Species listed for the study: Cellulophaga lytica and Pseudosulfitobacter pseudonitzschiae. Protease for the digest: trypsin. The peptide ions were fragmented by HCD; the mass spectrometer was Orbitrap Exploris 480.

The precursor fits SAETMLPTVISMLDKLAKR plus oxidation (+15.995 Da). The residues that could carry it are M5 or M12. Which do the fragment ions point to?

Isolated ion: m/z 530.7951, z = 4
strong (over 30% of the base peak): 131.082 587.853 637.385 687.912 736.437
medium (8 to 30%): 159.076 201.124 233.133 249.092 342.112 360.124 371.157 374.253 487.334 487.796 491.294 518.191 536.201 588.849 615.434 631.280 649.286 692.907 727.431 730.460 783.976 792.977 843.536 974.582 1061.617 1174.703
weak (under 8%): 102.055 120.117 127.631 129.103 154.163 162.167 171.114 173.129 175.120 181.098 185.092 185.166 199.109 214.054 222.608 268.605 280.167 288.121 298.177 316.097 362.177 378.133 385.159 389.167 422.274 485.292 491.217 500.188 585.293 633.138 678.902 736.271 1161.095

Fits M5, not M12: y10++ at 587.853, y11++ at 637.385 and y13++ at 736.437. Site = M5; peptide = SAETM[+15.9949]LPTVISMLDKLAKR.

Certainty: near certain
Identified fragments: imm E (102.055), a2 (131.082), b2 (159.076), internal PT-CO (171.114), internal TV-CO (173.129), y1 (175.120), internal PT-H2O (181.098), internal PT (199.109), internal TV (201.124), internal TM[+15.9949] (249.092), internal PTV-H2O (280.167), b3 (288.121), internal PTV (298.177), internal ETM[+15.9949]-H2O (360.124), internal TM[+15.9949]L (362.177), b4-H2O (371.157), y3 (374.253), internal ETM[+15.9949] (378.133), b4 (389.167), y7++ (422.274), y4 (487.334), y8++ (487.796), internal ETM[+15.9949]L (491.217), y13+++ (491.294), b5-H2O (518.191), b5 (536.201), y10++ (587.853), y5 (615.434), b6-H2O (631.280), y11++ (637.385), b6 (649.286), y12-H2O++ (678.902), y12++ (687.912), y13-H2O++ (727.431), y6 (730.460), y13++ (736.437), y14-H2O++ (783.976), y14++ (792.977), y7 (843.536), y8 (974.582), y9 (1061.617), y10 (1174.703)